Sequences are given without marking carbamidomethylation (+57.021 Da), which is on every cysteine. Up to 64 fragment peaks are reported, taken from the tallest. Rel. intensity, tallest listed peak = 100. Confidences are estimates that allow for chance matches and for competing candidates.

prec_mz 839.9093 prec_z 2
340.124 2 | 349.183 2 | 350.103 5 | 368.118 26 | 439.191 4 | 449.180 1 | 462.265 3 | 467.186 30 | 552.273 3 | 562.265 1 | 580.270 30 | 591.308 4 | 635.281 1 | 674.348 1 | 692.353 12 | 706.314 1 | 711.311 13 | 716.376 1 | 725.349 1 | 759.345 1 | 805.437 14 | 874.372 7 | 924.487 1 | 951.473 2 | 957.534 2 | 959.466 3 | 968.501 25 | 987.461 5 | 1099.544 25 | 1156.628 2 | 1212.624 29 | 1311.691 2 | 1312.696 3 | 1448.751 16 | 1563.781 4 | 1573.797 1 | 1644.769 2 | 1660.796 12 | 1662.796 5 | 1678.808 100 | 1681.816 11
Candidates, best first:
1. DDHVLMYLTELSSR (very strong, 99%)
Mods: none | Molecular formula: C72H115N19O25S | Mass error: +0.5 ppm | Share of listed intensity explained: 87% | Bond coverage: 11 of 13
Ion assignments:
340.124 2 [a3] | 349.183 2 [y3] | 350.103 5 [?] | 368.118 26 [b3] | 439.191 4 [a4] | 449.180 1 [b4-H2O] | 462.265 3 [y4] | 467.186 30 [b4] | 552.273 3 [a5] | 562.265 1 [b5-H2O] | 580.270 30 [b5] | 591.308 4 [y5] | 635.281 1 [?] | 674.348 1 [y6-H2O] | 692.353 12 [y6] | 706.314 1 [?] | 711.311 13 [b6] | 716.376 1 [?] | 725.349 1 [?] | 759.345 1 [?] | 805.437 14 [y7] | 874.372 7 [b7] | 924.487 1 [?] | 951.473 2 [y8-NH3] | 957.534 2 [?] | 959.466 3 [a8] | 968.501 25 [y8] | 987.461 5 [b8] | 1099.544 25 [y9] | 1156.628 2 [?] | 1212.624 29 [y10] | 1311.691 2 [y11] | 1312.696 3 [?] | 1448.751 16 [y12] | 1563.781 4 [y13] | 1573.797 1 [?] | 1644.769 2 [?] | 1660.796 12 [?] | 1662.796 5 [?] | 1678.808 100 [parent] | 1681.816 11 [?]

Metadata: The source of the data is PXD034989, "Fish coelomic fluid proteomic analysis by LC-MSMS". Proteins were proteolysed with trypsin. The instrument in this experiment was timsTOF Pro.